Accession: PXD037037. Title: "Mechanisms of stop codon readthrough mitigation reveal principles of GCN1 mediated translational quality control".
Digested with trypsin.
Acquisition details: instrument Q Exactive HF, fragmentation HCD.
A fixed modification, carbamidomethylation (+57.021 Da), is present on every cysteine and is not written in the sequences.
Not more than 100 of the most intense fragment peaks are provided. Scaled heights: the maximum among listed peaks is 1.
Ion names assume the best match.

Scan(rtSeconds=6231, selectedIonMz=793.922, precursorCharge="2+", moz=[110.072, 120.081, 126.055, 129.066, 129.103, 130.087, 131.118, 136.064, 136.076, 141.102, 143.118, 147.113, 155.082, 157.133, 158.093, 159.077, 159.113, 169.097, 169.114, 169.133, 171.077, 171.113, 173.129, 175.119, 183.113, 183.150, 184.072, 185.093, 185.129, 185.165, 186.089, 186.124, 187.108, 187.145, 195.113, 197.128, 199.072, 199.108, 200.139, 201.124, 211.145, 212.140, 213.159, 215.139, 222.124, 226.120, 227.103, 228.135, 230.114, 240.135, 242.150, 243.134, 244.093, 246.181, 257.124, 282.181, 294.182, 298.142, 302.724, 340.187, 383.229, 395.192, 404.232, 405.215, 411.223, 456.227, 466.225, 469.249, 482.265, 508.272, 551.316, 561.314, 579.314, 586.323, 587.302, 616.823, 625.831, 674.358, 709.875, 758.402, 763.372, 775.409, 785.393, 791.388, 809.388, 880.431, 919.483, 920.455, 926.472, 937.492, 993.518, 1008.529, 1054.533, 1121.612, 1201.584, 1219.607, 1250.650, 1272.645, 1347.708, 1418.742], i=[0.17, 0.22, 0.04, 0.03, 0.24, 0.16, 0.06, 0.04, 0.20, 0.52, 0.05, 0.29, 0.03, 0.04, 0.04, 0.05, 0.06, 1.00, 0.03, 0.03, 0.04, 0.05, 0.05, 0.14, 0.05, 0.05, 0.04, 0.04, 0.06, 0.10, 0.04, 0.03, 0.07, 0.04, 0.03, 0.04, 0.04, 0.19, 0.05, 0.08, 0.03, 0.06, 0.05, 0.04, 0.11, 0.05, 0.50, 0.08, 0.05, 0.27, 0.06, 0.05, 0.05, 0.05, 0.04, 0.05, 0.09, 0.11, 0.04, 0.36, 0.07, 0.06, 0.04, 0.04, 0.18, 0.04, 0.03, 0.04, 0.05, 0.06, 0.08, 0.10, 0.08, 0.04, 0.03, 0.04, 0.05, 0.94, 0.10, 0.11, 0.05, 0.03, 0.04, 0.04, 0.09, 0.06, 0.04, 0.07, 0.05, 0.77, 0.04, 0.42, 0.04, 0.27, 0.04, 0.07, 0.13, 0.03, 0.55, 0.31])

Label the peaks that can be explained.
y1+	147.113
y2+	294.182
y7+	937.492
y7++	469.249
y8+	1008.529
y9+	1121.612
y9++	561.314
y10+	1250.650
y10++	625.831
y11+	1347.708
y11++	674.358
y12+	1418.742
y12++	709.875
y13++	758.402
b2+	169.097
b3+	240.135
b6+	579.314
y1-H2O+	129.103
y1-NH3+	130.087
y3-H2O+	404.232
y3-NH3+	405.215
y7-H2O+	919.483
y7-NH3+	920.455
y10-H2O++	616.823
b3-H2O+	222.124
a2+	141.102
a3+	212.140
a6+	551.316
internal-LA-CO	157.133
internal-LA	185.129
internal-PE-CO	199.108
internal-EL-CO	215.139
internal-PE	227.103
internal-EL	243.134
internal-DQ	244.093
internal-LAP	282.181
internal-APE	298.142
internal-PEL	340.187
internal-PAPE	395.192
internal-APEL	411.223
internal-PFRDQF	791.388
Imm-F	120.081

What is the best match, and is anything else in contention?
APAPELAPFRDQFK
P(correct): 99%

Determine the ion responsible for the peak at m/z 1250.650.
What appears at m/z 1250.650 is y10+, namely the last 10 residues (ELAPFRDQFK), charge 1+.

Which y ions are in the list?
y1, y2, y7, y8, y9, y10, y11, y12 and y13.

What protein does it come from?
long-chain-fatty-acid--CoA ligase (acs-4, Q20121, Caenorhabditis elegans), residues 251 to 264.

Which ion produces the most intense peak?
m/z 169.097 is labelled b2+, which refers to the first 2 residues (AP), charge 1+.